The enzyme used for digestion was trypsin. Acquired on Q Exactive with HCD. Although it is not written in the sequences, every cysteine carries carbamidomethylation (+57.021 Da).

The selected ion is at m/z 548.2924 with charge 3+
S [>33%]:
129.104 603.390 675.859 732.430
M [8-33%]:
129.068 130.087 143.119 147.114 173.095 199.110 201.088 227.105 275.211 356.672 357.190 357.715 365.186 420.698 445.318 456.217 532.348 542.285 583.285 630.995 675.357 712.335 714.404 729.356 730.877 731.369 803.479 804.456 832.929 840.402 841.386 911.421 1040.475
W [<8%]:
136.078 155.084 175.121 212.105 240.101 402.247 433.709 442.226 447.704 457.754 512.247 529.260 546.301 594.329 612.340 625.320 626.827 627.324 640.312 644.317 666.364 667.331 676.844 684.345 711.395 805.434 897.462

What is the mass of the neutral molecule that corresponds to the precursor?
1641.855 Da = 3 × (m/z − 1.00728).

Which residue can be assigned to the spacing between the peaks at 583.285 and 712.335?
The two peaks differ by 129.050; this matches glutamate (E), residue mass 129.043.

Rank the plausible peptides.
AERPEEQAEASGLKK
Match confidence: 99%
Next best: -

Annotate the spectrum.
y1-H2O 129.104, y1-NH3 130.087, y1 147.114, a2 173.095, internal PE-CO 199.110, b2 201.088, internal PE 227.105, y2 275.211, b6²⁺ 356.672, b3 357.190, y7-H2O²⁺ 357.715, b7²⁺ 420.698, y4 445.318, b8-NH3²⁺ 447.704, b8²⁺ 456.217, y9-NH3²⁺ 457.754, internal ERPE 512.247, y5 532.348, prec-H2O³⁺ 542.285, b5 583.285, y6 603.390, b6 712.335, y7 732.430, y8 803.479, b7 840.402, b8 911.421, b9 1040.475

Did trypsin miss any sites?
Total missed: 1 (after K14).

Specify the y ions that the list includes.
y1, y2, y4, y5, y6, y7 and y8.

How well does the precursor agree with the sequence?
From the calculated m/z, 548.2847, an error of +14.1 ppm follows.